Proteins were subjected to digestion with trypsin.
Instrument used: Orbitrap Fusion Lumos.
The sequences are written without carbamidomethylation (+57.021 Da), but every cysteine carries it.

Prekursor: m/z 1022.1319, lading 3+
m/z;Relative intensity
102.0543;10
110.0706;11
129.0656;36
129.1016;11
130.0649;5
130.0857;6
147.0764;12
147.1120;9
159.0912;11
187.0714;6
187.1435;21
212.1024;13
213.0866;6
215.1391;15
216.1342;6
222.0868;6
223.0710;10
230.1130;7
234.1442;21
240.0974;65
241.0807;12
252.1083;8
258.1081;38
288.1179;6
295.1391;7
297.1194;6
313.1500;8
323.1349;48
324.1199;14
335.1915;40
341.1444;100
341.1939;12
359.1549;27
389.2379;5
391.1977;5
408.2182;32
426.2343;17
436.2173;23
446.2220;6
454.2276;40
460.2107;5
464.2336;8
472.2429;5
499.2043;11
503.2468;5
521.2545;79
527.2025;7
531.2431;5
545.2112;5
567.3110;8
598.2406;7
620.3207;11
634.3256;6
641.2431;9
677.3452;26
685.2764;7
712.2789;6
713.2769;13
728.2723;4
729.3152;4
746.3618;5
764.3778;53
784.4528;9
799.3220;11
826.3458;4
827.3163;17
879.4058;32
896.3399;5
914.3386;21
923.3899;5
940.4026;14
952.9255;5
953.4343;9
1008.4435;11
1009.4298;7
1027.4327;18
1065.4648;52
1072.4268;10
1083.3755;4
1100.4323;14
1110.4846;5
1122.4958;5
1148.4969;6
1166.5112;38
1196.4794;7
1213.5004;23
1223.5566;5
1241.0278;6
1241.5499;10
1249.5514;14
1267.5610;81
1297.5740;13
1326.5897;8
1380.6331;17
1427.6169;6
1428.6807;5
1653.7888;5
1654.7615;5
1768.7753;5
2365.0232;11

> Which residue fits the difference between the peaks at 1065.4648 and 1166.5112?
For a gap of 101.0464, the match is threonine (T), with residue mass 101.0477.

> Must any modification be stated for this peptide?
None to report.

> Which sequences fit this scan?
EQTLLDASGNMHNSWITTGEDSGVGETSK - 99%

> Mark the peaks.
102.0543 (a1), 110.0706 (imm. H), 129.1016 (y1-H2O), 130.0857 (y1-NH3), 147.1120 (y1), 159.0912 (imm. W), 187.0714 (internal DA), 187.1435 (internal TL-CO), 215.1391 (internal TL), 216.1342 (y2-H2O), 230.1130 (a2), 234.1442 (y2), 240.0974 (b2-H2O), 241.0807 (b2-NH3), 252.1083 (internal HN), 258.1081 (b2), 288.1179 (internal TGE), 335.1915 (y3), 341.1444 (b3-H2O), 359.1549 (b3), 446.2220 (y4-H2O), 454.2276 (b4-H2O), 464.2336 (y4), 472.2429 (b4), 503.2468 (y5-H2O), 521.2545 (y5), 567.3110 (b5-H2O), 620.3207 (y6), 677.3452 (y7), 746.3618 (y8-H2O), 764.3778 (y8), 879.4058 (y9), 952.9255 (y18++), 953.4343 (y18++ iso1), 1008.4435 (y10), 1065.4648 (y11), 1148.4969 (y12-H2O), 1166.5112 (y12), 1249.5514 (y13-H2O), 1267.5610 (y13), 1297.5740 (b12), 1380.6331 (y14), 2365.0232 (y23)

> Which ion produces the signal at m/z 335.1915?
The peak at m/z 335.1915 is y3: the last 3 residues (TSK), charge 1+.

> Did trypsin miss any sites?
Missed cleavages: none.

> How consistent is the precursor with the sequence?
The deviation from the calculated m/z of 1022.1315 is +0.4 ppm.

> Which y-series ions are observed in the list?
y1, y2, y3, y4, y5, y6, y7, y8, y9, y10, y11, y12, y13, y14, y18 and y23.